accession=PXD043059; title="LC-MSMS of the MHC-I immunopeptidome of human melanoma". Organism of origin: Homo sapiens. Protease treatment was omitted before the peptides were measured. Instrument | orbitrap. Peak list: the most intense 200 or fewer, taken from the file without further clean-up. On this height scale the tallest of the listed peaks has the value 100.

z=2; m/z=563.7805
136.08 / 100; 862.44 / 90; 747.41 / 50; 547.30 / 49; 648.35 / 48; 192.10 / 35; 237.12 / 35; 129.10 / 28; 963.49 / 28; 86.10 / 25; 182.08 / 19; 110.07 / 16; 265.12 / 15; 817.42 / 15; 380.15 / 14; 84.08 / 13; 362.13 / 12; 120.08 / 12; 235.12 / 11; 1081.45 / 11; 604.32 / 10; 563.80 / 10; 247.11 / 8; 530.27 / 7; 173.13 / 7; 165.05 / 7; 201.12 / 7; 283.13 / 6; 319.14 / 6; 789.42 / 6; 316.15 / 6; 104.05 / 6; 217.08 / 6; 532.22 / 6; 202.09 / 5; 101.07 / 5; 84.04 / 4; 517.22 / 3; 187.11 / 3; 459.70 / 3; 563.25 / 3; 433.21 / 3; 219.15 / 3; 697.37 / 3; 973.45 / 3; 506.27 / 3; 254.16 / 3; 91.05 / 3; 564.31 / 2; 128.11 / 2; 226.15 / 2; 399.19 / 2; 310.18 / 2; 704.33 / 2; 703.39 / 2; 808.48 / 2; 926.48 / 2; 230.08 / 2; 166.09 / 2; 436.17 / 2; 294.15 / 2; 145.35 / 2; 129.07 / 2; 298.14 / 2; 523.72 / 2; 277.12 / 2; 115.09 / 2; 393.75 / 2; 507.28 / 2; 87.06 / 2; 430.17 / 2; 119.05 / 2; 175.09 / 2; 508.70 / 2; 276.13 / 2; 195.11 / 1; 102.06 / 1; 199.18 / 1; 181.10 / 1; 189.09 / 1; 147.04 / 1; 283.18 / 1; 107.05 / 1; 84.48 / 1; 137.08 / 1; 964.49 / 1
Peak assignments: 166.09 (y1 +F), 294.15 (y2 +Q), 547.30 (y4 +PR), 648.35 (y5 +T), 747.41 (y6 +V), 862.44 (y7 +D), 963.49 (y8 +T), 265.12 (b2 +YT), 380.15 (b3 +D), 277.12 (y2-NH3), 530.27 (y4-NH3), 247.11 (b2-H2O), 362.13 (b3-H2O), 237.12 (a2), 173.13 (VT-CO internal), 189.09 (TD-CO internal), 201.12 (VT internal), 217.08 (TD internal), 254.16 (PR internal), 298.14 (TDV-H2O internal), 316.15 (TDV internal), 84.04 (immonium Q-NH3), 101.07 (immonium Q), 120.08 (immonium F), 136.08 (immonium Y), 137.08 (immonium Y M+1), 964.49 (y8 M+1)
Leading candidate: YTDVTPRQF
Estimated confidence: near certain, 99%
Alternatives: none
Mods: none | From protein: StAR-related lipid transfer protein 7, mitochondrial (STARD7, Q9NQZ5) | Organism: Homo sapiens